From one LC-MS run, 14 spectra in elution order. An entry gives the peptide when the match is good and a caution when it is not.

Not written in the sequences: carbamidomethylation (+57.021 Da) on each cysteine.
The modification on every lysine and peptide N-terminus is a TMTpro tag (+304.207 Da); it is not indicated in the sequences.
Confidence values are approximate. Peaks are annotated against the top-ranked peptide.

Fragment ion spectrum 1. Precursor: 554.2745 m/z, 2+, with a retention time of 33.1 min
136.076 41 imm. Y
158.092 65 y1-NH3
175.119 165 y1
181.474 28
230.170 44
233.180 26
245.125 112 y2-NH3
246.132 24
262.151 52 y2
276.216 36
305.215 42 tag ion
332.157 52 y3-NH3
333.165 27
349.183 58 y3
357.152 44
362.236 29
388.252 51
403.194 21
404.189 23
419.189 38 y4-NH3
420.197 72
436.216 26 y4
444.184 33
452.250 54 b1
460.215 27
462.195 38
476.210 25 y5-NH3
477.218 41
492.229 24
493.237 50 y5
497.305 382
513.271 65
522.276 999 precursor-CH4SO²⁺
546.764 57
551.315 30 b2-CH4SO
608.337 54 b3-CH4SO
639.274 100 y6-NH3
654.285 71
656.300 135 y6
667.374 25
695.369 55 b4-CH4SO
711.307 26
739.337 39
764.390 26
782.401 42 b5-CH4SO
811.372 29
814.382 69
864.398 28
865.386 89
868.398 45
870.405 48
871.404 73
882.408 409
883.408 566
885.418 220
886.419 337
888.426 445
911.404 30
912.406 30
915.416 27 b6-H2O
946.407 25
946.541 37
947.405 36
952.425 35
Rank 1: M[Oxidation]YGSSSR (confident)
Calculated monoisotopic mass: 1106.5351 Da; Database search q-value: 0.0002; Protein's organism: Mus musculus

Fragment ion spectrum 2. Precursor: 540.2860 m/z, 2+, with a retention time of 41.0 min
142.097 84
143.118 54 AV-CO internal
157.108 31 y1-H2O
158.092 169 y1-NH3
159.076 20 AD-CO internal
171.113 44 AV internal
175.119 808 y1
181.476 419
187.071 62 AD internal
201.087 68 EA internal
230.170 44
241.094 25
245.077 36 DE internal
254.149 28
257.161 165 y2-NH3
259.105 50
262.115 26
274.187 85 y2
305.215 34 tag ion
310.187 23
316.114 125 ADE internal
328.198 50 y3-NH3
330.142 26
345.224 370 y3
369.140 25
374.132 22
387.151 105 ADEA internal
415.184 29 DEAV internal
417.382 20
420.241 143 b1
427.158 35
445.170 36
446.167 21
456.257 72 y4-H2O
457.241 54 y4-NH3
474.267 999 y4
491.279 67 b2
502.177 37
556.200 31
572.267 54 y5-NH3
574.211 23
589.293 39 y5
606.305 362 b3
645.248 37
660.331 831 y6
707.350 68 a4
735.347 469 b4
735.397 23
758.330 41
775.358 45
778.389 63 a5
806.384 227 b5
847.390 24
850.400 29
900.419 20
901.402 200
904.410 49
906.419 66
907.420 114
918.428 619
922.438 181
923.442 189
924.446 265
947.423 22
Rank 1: DADEAVR (confident)
Calculated monoisotopic mass: 1078.5579 Da; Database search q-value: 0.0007; Protein's organism: Mus musculus

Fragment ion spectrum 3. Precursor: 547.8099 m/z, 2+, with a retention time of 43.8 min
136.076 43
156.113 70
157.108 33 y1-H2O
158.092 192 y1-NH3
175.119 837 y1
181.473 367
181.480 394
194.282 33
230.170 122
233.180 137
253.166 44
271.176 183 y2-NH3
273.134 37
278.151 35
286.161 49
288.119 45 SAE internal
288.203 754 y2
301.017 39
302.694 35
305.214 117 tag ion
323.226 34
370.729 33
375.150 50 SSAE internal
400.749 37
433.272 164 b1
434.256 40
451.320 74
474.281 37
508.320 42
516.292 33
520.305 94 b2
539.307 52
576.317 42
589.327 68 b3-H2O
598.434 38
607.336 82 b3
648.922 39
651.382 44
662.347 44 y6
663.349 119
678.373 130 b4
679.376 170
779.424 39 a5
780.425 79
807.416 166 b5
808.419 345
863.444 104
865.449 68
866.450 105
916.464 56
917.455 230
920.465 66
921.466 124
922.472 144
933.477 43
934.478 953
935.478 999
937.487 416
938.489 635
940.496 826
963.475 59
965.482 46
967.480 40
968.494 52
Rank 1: QSSAELR (confident)
Calculated monoisotopic mass: 1093.6052 Da; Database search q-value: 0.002; Protein's organism: Mus musculus

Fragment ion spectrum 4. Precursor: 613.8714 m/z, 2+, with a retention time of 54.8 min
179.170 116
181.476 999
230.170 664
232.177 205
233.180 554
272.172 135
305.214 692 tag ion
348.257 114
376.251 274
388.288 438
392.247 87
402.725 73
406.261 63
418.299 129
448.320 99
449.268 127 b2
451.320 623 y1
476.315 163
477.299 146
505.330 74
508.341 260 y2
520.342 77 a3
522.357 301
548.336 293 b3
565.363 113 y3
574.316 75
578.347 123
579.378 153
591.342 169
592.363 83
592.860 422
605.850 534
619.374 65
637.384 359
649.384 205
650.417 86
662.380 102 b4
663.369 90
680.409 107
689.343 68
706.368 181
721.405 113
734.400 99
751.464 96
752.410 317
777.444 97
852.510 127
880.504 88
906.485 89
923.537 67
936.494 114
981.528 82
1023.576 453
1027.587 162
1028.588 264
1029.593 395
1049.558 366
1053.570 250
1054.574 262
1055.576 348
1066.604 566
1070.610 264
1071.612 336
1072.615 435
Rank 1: GSVNGGK (probable)
Calculated monoisotopic mass: 1225.7276 Da; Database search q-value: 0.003

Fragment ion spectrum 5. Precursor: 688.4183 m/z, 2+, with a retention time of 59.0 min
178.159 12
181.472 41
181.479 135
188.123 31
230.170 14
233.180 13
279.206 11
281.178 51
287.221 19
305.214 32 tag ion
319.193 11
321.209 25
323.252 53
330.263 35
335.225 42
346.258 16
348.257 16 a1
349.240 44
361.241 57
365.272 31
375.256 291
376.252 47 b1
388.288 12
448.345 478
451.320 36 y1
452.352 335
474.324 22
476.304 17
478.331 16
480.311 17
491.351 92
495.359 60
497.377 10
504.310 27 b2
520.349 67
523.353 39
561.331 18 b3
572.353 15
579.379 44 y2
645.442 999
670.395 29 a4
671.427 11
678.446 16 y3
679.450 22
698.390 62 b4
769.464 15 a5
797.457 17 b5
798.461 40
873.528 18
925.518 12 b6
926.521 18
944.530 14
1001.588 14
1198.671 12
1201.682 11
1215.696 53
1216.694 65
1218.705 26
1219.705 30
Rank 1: AQGHVQK (probable)
Calculated monoisotopic mass: 1374.8229 Da; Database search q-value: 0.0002; Protein's organism: Mus musculus

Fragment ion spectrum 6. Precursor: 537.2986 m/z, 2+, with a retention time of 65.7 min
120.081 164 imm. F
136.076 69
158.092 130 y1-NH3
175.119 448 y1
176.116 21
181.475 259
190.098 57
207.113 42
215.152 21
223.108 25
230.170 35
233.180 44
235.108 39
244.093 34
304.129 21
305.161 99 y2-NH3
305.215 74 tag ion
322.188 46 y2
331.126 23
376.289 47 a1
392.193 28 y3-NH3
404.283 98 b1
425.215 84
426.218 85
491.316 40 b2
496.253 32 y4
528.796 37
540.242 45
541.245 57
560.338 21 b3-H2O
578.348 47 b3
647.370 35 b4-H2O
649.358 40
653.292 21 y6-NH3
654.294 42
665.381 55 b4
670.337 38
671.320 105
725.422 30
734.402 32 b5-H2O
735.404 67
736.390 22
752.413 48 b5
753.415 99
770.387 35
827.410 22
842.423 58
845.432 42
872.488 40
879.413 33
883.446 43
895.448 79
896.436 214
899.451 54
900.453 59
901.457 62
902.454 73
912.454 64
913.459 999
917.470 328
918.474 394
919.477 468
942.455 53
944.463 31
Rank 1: VSSSSFR (confident)
Calculated monoisotopic mass: 1072.5838 Da; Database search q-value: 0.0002

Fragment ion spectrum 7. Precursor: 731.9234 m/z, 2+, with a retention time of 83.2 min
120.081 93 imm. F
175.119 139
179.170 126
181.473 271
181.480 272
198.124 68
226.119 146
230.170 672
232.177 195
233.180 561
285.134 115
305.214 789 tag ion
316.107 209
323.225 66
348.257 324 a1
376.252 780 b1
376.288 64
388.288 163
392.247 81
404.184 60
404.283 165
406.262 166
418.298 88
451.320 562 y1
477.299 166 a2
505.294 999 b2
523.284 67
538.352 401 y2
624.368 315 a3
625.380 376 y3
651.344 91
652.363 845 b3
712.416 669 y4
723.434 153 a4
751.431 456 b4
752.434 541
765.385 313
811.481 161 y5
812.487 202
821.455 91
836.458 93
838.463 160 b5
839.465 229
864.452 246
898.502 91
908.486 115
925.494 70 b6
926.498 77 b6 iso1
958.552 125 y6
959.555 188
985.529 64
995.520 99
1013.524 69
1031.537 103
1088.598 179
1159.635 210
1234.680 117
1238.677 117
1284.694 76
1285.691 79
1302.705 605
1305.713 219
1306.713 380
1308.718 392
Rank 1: AEFVSSSK (confident)
Calculated monoisotopic mass: 1461.8324 Da; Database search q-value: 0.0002; Protein's organism: Mus musculus

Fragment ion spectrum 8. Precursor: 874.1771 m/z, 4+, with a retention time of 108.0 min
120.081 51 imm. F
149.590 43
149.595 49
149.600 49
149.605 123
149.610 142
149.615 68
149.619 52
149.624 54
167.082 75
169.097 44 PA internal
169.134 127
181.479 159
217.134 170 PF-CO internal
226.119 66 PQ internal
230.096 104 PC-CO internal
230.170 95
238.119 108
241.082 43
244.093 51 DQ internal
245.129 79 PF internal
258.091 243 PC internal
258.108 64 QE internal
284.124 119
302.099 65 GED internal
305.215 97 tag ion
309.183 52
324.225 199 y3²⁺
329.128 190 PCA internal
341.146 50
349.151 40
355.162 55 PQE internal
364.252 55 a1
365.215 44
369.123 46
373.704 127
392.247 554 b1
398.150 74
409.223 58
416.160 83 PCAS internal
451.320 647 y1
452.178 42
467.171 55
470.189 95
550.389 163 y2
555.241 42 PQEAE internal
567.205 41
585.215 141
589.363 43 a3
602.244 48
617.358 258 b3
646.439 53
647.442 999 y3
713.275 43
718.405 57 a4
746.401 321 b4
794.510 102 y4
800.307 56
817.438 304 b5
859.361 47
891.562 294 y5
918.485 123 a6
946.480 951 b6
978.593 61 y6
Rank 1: SPQEAEPCASSVQEPANGEDQSPFPVK (probable)
Calculated monoisotopic mass: 3492.6964 Da; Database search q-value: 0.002; Protein's organism: Mus musculus

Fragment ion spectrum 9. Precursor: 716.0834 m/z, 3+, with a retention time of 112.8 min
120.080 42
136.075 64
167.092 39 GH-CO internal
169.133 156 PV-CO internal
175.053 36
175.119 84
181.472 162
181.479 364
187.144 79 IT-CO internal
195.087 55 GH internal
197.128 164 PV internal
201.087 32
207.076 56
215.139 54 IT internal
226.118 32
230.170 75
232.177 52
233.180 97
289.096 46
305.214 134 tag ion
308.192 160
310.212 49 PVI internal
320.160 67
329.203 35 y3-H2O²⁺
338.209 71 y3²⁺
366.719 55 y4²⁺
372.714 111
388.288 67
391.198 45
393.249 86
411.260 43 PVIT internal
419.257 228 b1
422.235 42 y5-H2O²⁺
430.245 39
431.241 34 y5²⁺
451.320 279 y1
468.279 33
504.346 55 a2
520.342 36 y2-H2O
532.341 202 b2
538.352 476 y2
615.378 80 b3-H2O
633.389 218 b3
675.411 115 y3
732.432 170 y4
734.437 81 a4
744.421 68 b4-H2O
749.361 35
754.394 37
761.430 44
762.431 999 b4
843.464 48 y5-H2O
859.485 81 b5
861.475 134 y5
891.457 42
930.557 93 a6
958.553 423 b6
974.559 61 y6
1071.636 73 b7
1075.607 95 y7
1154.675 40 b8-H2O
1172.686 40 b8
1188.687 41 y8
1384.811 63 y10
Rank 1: NITEPVITLEGHSK (confident)
Calculated monoisotopic mass: 2145.2291 Da; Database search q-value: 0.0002; Protein's organism: Mus musculus

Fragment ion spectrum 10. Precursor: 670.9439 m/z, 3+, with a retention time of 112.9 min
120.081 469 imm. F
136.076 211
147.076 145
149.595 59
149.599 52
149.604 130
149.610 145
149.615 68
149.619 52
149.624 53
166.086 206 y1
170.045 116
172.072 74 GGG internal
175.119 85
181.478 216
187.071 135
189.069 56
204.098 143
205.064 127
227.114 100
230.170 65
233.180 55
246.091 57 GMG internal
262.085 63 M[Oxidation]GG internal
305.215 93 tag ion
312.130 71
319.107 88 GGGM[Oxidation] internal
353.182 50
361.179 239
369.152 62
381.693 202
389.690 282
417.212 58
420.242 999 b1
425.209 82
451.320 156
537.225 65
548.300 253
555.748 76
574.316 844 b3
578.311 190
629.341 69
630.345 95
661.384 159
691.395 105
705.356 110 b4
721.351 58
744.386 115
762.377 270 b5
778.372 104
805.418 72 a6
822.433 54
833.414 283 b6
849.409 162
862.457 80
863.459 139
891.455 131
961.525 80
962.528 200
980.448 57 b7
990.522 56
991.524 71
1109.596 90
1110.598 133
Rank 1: DPGMGAM[Oxidation]GGMGGGM[Oxidation]GGGMF (unlikely); or DPGMGAM[Oxidation]GGM[Oxidation]GGGMGGGMF (unlikely); or DPGMGAM[Oxidation]GGMGGGMGGGM[Oxidation]F (unlikely); or DPGM[Oxidation]GAMGGM[Oxidation]GGGMGGGMF (unlikely)
These differ only in where the modification sits.

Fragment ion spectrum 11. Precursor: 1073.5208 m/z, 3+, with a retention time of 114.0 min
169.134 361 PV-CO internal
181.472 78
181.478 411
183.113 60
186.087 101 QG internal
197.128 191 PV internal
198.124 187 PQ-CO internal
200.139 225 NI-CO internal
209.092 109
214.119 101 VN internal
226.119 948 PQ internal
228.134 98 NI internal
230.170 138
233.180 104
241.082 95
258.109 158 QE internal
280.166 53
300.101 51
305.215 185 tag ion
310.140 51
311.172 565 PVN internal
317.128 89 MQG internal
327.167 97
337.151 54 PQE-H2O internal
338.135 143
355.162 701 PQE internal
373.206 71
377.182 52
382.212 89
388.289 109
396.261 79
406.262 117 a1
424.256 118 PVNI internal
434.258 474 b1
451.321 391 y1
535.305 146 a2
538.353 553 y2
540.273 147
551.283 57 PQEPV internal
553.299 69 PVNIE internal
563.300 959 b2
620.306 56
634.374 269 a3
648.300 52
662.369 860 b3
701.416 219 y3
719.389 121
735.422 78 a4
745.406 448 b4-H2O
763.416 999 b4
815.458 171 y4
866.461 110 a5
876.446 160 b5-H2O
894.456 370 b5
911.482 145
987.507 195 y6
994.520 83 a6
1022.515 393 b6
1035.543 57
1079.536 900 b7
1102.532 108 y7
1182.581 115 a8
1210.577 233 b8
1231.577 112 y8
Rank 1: EEVTMQGMPQEPVNIEDGDNYSK (confident)
Calculated monoisotopic mass: 3217.5404 Da; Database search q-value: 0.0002; Protein's organism: Mus musculus

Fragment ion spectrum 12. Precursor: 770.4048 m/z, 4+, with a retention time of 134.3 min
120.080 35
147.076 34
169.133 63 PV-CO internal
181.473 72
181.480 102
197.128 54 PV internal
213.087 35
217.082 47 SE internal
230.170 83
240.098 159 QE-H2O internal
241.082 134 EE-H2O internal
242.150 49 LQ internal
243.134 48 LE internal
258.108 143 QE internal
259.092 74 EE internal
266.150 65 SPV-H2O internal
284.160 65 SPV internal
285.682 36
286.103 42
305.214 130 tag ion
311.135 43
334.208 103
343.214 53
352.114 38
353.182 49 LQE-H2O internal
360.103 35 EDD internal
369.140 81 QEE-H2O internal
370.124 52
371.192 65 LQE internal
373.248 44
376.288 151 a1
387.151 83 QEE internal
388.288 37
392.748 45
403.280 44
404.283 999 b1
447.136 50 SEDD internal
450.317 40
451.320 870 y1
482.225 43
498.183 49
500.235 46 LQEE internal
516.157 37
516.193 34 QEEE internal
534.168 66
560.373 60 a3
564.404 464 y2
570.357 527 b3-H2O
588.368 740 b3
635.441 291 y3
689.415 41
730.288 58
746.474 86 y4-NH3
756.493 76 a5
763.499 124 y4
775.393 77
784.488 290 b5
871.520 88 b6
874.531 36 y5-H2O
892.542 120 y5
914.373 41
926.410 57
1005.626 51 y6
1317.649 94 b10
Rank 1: VPSPVSSEDDLQEEEQLEQAIK (confident)
Calculated monoisotopic mass: 3077.5902 Da; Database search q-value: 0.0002; Protein's organism: Mus musculus

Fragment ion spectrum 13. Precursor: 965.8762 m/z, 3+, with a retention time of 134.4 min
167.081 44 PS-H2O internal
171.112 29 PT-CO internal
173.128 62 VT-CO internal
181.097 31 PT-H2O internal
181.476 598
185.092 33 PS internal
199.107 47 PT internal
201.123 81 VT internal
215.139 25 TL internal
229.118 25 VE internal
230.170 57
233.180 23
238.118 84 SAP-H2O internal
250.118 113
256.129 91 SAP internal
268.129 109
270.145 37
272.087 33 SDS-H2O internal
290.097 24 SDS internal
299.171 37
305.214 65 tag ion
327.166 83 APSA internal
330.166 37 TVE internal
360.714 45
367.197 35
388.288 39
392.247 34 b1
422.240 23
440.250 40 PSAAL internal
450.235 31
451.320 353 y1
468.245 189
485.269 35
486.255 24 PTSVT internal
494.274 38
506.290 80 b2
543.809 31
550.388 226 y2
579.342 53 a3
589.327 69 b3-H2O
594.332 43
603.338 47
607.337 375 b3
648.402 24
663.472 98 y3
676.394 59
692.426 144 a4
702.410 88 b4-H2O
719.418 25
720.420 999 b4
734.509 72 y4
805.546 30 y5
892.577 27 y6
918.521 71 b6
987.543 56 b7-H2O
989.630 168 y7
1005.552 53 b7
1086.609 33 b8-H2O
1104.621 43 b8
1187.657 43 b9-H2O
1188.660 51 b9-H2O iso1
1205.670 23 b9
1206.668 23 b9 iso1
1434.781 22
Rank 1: SNTLPTSVTVEISDSAPSAALVK (confident)
Calculated monoisotopic mass: 2894.6098 Da; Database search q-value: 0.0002; Protein's organism: Mus musculus

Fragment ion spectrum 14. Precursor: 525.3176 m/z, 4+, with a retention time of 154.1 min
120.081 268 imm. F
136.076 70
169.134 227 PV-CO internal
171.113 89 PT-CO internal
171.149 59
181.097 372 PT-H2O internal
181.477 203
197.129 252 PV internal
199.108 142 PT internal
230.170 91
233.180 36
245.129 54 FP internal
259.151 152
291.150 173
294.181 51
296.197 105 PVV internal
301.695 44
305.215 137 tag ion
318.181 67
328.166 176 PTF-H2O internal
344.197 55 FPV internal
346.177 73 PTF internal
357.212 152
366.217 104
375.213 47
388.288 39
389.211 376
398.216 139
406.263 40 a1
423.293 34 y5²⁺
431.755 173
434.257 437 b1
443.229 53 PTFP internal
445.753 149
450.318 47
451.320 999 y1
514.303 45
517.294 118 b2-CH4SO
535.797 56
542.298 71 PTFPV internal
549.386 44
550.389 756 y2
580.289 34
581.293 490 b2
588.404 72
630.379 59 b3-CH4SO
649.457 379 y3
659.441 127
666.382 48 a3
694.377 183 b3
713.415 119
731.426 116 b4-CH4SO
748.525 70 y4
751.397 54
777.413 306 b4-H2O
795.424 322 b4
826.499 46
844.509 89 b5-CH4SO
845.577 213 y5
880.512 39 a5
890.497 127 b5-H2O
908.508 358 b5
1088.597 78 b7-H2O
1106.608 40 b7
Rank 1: EM[Oxidation]LTLPTFPVVVK (confident)
Calculated monoisotopic mass: 2097.2405 Da; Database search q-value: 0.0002

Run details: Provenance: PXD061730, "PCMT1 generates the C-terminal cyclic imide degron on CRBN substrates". Species in the dataset: Homo sapiens and Mus musculus. The study tests whether the enzyme PCMT1 forms the C-terminal cyclic imide degron recognised by cereblon (CRBN), and how PCMT1 and CRBN regulate substrates such as GLUL and PPA1. The deposited runs are high-pH fractions of one TMT-multiplexed proteome of hippocampus from wild-type and Crbn knockout mice, with 4 mice per genotype. Conditions of this sample: run type: fraction series; material: hippocampus; tmt channels: wild type and Crbn knockout mice (4 each); fraction: 10. Proteins were digested with trypsin. Tandem mass spectra were obtained on Orbitrap Eclipse by means of HCD fragmentation.